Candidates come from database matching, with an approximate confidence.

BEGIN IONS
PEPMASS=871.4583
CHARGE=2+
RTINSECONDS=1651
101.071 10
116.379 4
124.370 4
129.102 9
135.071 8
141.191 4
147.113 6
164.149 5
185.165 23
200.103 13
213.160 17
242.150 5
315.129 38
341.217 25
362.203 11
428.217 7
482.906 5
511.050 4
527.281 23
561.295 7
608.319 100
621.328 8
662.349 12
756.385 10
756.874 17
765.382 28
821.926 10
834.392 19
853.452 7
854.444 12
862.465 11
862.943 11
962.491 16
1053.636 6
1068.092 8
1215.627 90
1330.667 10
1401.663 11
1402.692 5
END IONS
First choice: VIQADPGVKGDTAQGGTK (99%)
PTMs: none; Error: +0.8 ppm; Explained intensity: 84%; Backbone bonds with an ion: 11 of 17; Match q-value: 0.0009; Source protein: Elongation factor P (AXG93_3158s1010, A0A176VM00); Residues: 185-202; Taxon: Marchantia polymorpha; Precursor neutral mass: 1740.902 Da
Peak assignments:
mz,ion
608.319,y13++
1215.627,y13
315.129,int. QAD
765.382,y16++
341.217,b3
185.165,a2
527.281,b5
834.392,y9
756.874,y16-NH3++
213.160,b2
962.491,y10
200.103,int. QA
662.349,y7
362.203,y4
862.943,precursor-NH3++
101.071,Imm-Q
1330.667,y14
821.926,y17++
756.385,y16-H2O++
129.102,y1-H2O
561.295,y6
428.217,int. IQAD
147.113,y1
242.150,int. IQ

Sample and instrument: Sampled organism(s): Marchantia polymorpha. Conditions of this sample: run type: fraction series; material: thallus with rhizoids; pooled conditions: Tak-1, Tak-2, Mpfer-1, Mpmri-1; extract: strong cation exchange fractionation; fraction: SCX fraction 5. Proteins were subjected to digestion with trypsin. Spectra were acquired by HCD fragmentation; the instrument was Q Exactive Plus.